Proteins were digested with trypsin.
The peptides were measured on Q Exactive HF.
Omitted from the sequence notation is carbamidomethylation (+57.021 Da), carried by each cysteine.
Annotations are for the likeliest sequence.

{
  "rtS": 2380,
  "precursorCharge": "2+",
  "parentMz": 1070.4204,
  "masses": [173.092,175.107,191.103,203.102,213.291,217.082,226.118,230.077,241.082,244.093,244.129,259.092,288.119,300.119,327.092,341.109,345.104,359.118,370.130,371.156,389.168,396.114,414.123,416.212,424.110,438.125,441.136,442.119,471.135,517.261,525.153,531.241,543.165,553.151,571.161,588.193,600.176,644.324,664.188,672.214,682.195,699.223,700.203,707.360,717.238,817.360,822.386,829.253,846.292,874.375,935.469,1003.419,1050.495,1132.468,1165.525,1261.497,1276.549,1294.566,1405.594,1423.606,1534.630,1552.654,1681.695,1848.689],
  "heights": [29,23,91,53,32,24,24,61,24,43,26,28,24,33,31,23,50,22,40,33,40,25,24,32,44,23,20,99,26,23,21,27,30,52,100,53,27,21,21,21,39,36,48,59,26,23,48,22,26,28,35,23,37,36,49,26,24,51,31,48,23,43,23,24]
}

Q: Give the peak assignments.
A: 191.103 = y2+; 707.360 = y7+; 822.386 = y8+; 935.469 = y9+; 1050.495 = y10+; 1165.525 = y11+; 1294.566 = y12+; 1423.606 = y13+; 1552.654 = y14+; 1681.695 = y15+; 230.077 = b3+; 345.104 = b4+; 588.193 = b6+; 717.238 = b7+; 1848.689 = b17+; 173.092 = y2-H2O+; 389.168 = y4-H2O+; 1276.549 = y12-H2O+; 1405.594 = y13-H2O+; 1534.630 = y14-H2O+; 327.092 = b4-H2O+; 441.136 = b5-H2O+; 442.119 = b5-NH3+; 571.161 = b6-NH3+; 699.223 = b7-H2O+; 700.203 = b7-NH3+; 829.253 = b8-NH3+; 175.107 = int TT-CO; 203.102 = int TT; 217.082 = int DT; 241.082 = int EE-H2O; 244.093 = int NE; 244.129 = int DK; 259.092 = int EE; 288.119 = int TAD; 341.109 = int DNE-H2O; 359.118 = int DNE; 416.212 = int DKTA

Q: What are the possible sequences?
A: GGDDNEEEEDDLDKTADTTA (prob. 0.99)

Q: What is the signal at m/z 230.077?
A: The peak at m/z 230.077 belongs to b3+, i.e. the first 3 residues (GGD), charge 1+.

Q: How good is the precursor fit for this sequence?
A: theoretical_mz=1070.4196; error=+0.7 ppm.

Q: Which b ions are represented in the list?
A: b3, b4, b6, b7 and b17.

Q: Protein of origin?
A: Myosin motor domain-containing protein (DPMN_026642, A0A9D4RDQ0), residues 1837 to 1856.